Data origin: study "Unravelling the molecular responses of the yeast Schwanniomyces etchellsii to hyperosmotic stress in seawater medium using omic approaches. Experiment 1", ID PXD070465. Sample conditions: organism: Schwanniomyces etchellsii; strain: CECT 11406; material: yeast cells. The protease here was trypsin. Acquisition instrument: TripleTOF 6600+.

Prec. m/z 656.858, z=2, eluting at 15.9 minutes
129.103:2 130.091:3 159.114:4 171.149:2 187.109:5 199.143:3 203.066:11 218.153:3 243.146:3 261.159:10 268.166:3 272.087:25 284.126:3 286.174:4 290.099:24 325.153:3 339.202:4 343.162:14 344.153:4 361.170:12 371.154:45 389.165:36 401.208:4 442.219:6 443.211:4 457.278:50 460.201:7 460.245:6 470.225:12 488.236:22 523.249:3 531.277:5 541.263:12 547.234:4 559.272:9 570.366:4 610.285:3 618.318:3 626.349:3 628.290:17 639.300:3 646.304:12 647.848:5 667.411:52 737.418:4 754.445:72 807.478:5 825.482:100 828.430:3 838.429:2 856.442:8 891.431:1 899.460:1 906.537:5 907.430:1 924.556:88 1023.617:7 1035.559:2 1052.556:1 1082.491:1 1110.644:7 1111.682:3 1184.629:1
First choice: SDSVVASPLPVNK [0.99]
Modifications: none; Formula: C57H97N15O20; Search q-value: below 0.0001; Measured neutral mass: 1311.701 Da
Identified fragments: [(261.159, "y2"), (457.278, "y4"), (570.366, "y5"), (667.411, "y6"), (754.445, "y7"), (825.482, "y8"), (924.556, "y9"), (1023.617, "y10"), (1110.644, "y11"), (203.066, "b2"), (290.099, "b3"), (389.165, "b4"), (488.236, "b5"), (559.272, "b6"), (646.304, "b7"), (856.442, "b9"), (1052.556, "b11"), (129.103, "y1-H2O"), (243.146, "y2-H2O"), (737.418, "y7-NH3"), (807.478, "y8-H2O"), (906.537, "y9-H2O"), (272.087, "b3-H2O"), (371.154, "b4-H2O"), (470.225, "b5-H2O"), (541.263, "b6-H2O"), (628.290, "b7-H2O"), (838.429, "b9-H2O"), (361.170, "a4"), (531.277, "a6"), (647.848, "p-H2O^2+"), (159.114, "internal SV-CO"), (171.149, "internal VV-CO"), (187.109, "internal SV"), (199.143, "internal VV"), (268.166, "internal SVV-H2O"), (286.174, "internal SVV")]